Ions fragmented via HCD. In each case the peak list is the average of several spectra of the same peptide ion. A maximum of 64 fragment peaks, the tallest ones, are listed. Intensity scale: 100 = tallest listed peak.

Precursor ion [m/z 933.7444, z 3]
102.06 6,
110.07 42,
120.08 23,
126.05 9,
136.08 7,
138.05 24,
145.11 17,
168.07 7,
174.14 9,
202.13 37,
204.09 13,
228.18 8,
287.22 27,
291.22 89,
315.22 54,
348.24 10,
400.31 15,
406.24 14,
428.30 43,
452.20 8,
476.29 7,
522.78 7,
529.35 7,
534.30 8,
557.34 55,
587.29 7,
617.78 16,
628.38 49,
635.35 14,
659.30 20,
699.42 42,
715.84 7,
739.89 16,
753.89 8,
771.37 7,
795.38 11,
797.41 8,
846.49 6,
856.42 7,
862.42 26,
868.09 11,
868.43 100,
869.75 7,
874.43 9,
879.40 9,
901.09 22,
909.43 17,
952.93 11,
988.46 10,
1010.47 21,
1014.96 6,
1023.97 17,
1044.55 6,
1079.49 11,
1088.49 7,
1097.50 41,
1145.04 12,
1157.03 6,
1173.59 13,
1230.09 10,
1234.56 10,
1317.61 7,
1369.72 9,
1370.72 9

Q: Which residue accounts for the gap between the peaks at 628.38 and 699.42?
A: It works out to 71.04, which fits alanine (A) (residue mass 71.04).

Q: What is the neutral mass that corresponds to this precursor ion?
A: 2798.211 Da, which is the difference m/z − 1.00728 multiplied by 3.

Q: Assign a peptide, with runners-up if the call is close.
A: (+144.10)-GILEAAFS(+79.97)EELT(+79.97)HSTNC(+57.02)TQDK(+144.10) (99%)

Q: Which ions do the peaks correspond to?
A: 291.22 y(1) | 406.24 y(2) | 534.30 y(3) | 635.35 y(4) | 795.38 y(5) | 909.43 y(6) | 1010.47 y(7) | 1097.50 y(8) | 1234.56 y(9) | 617.78 y(9)^2 | 202.13 b(1) | 315.22 b(2) | 428.30 b(3) | 557.34 b(4) | 628.38 b(5) | 699.42 b(6) | 846.49 b(7) | 1079.49 y(8)-18 | 1317.61 y(10)-98 | 659.30 y(10)-98^2 | 715.84 y(11)-98^2 | 1044.55 b(9)-98 | 1173.59 b(10)-98 | 174.14 a(1) | 287.22 a(2) | 400.31 a(3) | 529.35 a(4) | 901.09 precursor-98^3 | 102.06 Imm-E | 110.07 Imm-H | 120.08 Imm-F | 145.11 intact tag

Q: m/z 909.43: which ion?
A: Peak at m/z 909.43, assigned y(6): the last 6 residues (NCTQDK), charge 1+.

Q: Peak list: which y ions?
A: y1, y2, y3, y4, y5, y6, y7, y8 and y9.